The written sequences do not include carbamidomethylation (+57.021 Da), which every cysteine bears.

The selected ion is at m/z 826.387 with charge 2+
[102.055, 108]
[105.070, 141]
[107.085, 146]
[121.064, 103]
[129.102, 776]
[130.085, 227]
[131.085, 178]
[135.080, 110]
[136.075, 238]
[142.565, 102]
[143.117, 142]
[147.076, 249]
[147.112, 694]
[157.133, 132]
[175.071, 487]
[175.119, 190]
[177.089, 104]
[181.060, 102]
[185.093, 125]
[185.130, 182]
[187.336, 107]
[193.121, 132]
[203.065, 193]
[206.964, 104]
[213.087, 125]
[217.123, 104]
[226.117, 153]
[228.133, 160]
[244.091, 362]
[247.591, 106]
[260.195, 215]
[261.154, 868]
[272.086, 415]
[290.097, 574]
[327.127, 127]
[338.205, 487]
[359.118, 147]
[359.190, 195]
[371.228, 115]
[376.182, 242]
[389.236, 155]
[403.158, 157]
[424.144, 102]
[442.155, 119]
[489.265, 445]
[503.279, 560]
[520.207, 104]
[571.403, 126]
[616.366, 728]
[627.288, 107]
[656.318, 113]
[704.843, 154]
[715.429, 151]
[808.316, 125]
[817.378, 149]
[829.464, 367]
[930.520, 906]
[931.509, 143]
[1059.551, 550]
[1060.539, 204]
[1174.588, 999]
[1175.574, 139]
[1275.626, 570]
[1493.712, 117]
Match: SSDSTDETNVLNEIK - 0.99
PTMs: none
Chemical formula: C66H110N18O31
Calculated monoisotopic mass: 1650.7584 Da
From protein: OB fold-containing protein, nucleic acid binding (DDB_G0279755, Q54WC8)
Protein positions: 266-280
Taxon: Dictyostelium discoideum
Precursor neutral mass: 1650.759 Da
Marked peaks: 1174.588 is y10 | 930.520 is y8 | 129.102 is y1-H2O | 616.366 is y5 | 147.112 is y1 | 290.097 is b3 | 1275.626 is y11 | 503.279 is y4 | 1059.551 is y9 | 175.071 is b2 | 272.086 is b3-H2O | 829.464 is y7 | 244.091 is NE internal | 147.076 is a2 | 130.085 is y1-NH3 | 260.195 is y2 | 203.065 is SD internal | 228.133 is LN internal | 389.236 is y3 | 715.429 is y6 | 817.378 is precursor-H2O++ | 359.118 is b4-H2O | 371.228 is y3-H2O | 102.055 is immonium E

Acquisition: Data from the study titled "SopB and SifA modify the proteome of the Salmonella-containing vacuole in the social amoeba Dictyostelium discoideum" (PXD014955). The study's record names Dictyostelium discoideum and Salmonella enterica subsp. enterica serovar Typhimurium str. 14028S. The sample: fraction: gel slice 4. Proteolytic enzyme: trypsin. Peptides were fragmented with HCD and the spectra were recorded on Q Exactive.